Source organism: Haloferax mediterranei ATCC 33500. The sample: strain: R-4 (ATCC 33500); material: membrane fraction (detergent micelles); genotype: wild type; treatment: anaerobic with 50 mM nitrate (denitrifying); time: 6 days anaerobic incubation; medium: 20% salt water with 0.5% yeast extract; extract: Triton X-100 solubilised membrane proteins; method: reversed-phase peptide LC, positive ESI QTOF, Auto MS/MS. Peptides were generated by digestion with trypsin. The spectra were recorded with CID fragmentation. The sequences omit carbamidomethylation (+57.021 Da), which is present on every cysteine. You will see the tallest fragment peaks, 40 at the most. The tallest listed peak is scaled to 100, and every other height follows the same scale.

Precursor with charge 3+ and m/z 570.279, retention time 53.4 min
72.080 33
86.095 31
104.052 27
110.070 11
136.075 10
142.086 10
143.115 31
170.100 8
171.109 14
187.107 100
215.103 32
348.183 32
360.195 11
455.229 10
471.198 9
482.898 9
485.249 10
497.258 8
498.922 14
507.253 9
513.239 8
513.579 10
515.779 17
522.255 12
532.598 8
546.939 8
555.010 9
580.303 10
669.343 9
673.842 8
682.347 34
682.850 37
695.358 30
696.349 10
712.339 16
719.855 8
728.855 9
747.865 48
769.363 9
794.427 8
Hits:
1) DVMGFEHVVPTHQGR 99%
Modified residues: none
Calculated mass: 1707.8151 Da
Protein's organism: Haloferax mediterranei
Order not shown by the fragments: D1-V2, G4-F5, H7-V8, P10-T11, Q13-R15
Peak labels: [(360.195, "y3 +QGR"), (497.258, "y4 +H"), (695.358, "y6 +PT"), (348.183, "y6++"), (794.427, "y7 +V"), (515.779, "y9++ +HV"), (580.303, "y10++ +E"), (682.347, "y12++ +GF"), (747.865, "y13++ +M"), (215.103, "b2 +DV"), (187.107, "a2"), (471.198, "internal GFEH"), (72.080, "imm. V"), (104.052, "imm. M"), (110.070, "imm. H"), (682.850, "y12++ isotope")]